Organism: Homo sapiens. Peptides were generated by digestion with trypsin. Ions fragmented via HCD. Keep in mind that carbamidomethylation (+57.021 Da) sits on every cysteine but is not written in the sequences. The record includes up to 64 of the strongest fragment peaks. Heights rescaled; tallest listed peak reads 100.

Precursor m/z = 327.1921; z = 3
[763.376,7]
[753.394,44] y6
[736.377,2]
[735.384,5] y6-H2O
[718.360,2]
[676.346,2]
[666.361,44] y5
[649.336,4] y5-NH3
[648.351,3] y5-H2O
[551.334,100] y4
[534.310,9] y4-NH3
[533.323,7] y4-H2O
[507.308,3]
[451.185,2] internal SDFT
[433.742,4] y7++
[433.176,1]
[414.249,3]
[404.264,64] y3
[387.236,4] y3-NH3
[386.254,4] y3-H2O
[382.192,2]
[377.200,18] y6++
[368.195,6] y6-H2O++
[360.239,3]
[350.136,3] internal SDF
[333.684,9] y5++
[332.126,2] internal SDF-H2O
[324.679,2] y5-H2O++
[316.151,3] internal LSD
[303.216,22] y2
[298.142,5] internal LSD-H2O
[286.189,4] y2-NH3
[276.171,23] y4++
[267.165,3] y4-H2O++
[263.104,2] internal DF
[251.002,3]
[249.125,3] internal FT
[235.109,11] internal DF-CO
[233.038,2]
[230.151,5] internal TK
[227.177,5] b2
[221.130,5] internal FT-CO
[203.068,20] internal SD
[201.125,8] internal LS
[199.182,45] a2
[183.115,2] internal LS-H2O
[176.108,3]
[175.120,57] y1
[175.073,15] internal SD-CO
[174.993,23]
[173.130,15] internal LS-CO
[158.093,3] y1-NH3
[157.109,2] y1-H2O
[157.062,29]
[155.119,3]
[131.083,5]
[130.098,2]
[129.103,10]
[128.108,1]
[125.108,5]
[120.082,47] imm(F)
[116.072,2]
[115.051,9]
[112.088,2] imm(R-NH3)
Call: LLSDFTKR [very high, 99%]
Precursor error: +4.7 ppm
Matched intensity: 84%
Cleavages seen: 7 of 7
Protein match: Acetyl-coenzyme A thioesterase (ACOT12, Q8WYK0)
Position in protein: 406-413
Taxon: Homo sapiens
Observed mass: 978.554 Da
Stretches of unproven order: none